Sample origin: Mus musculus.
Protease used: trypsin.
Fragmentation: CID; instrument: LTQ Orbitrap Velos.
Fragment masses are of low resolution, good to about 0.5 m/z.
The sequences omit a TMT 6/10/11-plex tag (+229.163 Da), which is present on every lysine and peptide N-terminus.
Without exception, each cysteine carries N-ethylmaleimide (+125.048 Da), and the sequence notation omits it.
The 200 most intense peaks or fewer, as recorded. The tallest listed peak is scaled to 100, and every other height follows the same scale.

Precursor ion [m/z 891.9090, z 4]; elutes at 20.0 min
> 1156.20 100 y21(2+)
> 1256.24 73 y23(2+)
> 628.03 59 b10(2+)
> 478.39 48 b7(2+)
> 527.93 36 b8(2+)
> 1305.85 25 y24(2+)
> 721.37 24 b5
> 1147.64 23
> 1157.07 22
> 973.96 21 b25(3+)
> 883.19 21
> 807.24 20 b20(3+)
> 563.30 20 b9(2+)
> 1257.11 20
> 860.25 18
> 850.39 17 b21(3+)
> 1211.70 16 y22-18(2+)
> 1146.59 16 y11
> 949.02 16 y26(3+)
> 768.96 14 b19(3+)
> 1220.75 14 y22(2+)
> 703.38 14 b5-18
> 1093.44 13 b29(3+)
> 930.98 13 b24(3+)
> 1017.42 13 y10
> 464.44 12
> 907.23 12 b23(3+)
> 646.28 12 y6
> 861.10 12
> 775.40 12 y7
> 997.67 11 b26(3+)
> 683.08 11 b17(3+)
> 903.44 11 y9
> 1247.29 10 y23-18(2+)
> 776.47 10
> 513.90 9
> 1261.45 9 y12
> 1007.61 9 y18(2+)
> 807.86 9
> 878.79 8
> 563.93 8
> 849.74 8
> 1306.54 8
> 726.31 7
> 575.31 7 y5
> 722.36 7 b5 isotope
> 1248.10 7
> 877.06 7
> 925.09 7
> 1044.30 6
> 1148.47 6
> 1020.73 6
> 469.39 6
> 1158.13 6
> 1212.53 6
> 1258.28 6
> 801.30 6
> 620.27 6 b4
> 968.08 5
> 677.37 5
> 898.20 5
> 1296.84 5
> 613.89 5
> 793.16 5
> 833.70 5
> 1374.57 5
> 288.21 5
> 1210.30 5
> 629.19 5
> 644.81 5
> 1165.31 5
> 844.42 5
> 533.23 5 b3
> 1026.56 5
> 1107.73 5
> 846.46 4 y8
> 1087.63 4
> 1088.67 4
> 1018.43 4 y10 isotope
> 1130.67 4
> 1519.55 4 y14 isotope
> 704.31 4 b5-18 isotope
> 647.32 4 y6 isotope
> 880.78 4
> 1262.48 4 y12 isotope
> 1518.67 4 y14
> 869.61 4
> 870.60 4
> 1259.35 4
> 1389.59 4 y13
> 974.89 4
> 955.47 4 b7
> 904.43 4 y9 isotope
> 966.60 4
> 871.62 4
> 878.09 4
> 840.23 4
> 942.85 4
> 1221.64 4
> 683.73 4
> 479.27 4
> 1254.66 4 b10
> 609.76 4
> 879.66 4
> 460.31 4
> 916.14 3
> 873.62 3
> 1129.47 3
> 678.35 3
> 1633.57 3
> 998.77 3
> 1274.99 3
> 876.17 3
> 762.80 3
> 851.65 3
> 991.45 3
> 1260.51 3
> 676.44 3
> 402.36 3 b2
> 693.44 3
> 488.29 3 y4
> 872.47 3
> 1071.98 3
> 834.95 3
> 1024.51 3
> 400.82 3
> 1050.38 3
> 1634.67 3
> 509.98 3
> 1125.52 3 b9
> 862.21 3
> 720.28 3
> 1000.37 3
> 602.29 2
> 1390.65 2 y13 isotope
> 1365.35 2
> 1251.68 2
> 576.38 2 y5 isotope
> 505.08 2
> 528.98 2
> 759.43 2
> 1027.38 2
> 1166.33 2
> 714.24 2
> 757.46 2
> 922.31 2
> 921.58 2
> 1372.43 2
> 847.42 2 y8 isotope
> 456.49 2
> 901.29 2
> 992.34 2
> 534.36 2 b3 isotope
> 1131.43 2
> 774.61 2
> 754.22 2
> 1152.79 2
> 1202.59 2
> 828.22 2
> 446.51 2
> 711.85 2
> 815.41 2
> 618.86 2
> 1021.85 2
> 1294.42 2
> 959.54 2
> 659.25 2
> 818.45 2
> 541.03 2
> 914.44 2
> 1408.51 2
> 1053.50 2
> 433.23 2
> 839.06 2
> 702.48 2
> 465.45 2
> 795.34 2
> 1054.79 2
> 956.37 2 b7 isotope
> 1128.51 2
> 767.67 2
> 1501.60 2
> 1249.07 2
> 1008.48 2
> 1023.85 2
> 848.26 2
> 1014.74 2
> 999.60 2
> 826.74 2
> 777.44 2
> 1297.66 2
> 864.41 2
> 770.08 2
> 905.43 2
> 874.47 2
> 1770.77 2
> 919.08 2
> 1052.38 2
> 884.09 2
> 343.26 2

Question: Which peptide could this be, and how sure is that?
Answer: TAMSTPHVAEPAENEHDEQDENGAEASAELR
Conf.: confident
Next best: none close

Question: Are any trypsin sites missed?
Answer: Zero.

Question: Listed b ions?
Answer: b2, b3, b4, b5, b7, b8, b9, b10, b17, b19, b20, b21, b23, b24, b25, b26 and b29.

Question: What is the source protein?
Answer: Moesin (Msn, P26041), residues 465 to 495.

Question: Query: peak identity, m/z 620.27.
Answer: Identity of m/z 620.27: b4 - the first 4 residues (TAMS), charge 1+.